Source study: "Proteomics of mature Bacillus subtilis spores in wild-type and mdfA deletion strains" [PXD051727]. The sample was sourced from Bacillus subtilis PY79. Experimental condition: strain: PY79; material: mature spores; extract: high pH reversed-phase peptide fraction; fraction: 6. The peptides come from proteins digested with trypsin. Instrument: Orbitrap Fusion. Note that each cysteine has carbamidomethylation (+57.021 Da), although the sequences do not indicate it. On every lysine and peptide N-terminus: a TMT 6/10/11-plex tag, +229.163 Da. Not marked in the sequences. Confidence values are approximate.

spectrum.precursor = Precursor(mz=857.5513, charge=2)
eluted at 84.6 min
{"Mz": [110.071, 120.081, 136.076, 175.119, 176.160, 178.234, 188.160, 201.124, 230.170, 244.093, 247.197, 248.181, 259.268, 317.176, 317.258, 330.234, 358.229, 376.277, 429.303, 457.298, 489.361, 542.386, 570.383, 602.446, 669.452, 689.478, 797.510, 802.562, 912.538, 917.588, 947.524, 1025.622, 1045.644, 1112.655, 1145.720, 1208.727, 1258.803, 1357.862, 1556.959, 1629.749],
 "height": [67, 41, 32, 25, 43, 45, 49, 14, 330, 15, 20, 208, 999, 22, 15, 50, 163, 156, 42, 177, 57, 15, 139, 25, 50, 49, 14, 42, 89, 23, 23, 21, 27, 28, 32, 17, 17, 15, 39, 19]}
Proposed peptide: QVIVQDISLLK (near certain, 99%)
Modified residues: only the fixed ones; Formula: C73[13C]8H142N16[15N]2O21; Calculated monoisotopic mass: 1713.0806 Da; Mass error: +4.3 ppm; Matched intensity: 46%; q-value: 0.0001; Source protein: Transcription repressor NadR (nadR, P39667); Residues: 41-51; Neutral mass: 1713.088 Da; Order not fixed by the main ion series: none
Fragment matches: 376.277 -> y1 | 489.361 -> y2 | 602.446 -> y3 | 689.478 -> y4 | 802.562 -> y5 | 917.588 -> y6 | 1045.644 -> y7 | 358.229 -> b1 | 457.298 -> b2 | 570.383 -> b3 | 669.452 -> b4 | 797.510 -> b5 | 912.538 -> b6 | 1025.622 -> b7 | 1112.655 -> b8 | 330.234 -> a1 | 429.303 -> a2 | 542.386 -> a3 | 230.170 -> tag ion